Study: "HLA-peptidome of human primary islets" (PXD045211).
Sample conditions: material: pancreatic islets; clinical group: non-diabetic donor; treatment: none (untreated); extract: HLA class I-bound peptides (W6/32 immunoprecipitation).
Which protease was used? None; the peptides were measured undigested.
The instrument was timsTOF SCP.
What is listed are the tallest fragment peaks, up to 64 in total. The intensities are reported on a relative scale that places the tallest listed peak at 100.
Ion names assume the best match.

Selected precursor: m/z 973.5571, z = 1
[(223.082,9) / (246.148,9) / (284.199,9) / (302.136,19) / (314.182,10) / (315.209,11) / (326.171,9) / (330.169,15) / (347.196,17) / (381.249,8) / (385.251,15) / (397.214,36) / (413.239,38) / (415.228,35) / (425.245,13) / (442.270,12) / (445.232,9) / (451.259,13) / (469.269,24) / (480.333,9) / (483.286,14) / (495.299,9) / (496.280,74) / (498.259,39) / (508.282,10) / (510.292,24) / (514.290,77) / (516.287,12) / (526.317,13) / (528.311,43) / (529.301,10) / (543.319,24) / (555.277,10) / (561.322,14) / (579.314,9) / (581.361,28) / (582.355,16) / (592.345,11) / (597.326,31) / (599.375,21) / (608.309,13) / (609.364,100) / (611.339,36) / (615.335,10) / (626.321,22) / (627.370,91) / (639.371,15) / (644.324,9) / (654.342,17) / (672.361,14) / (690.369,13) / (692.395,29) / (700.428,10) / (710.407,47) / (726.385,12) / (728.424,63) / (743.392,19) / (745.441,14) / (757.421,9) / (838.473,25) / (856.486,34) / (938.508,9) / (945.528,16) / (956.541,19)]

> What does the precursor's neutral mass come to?
972.550 Da, obtained as 1 × (m/z − 1.00728).

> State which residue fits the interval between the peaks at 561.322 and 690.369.
Measured gap 129.047 versus residue mass 129.043: a match to glutamate (E).

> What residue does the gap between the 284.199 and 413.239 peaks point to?
Subtraction gives 129.040, which matches the residue mass of glutamate (E) (129.043).

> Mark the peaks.
246.148 y2
347.196 y3
561.322 y5
690.369 y6
284.199 b3
413.239 b4
514.290 b5
627.370 b6
728.424 b7
856.486 b8
442.270 y4-H2O
543.319 y5-H2O
672.361 y6-H2O
743.392 y7-H2O
496.280 b5-H2O
609.364 b6-H2O
710.407 b7-H2O
838.473 b8-H2O
385.251 a4
599.375 a6
700.428 a7
956.541 prec-NH3
302.136 int. AET
415.228 int. LAET
445.232 int. ETLT

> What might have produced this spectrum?
VLAETLTQV
Est. probability: 0.90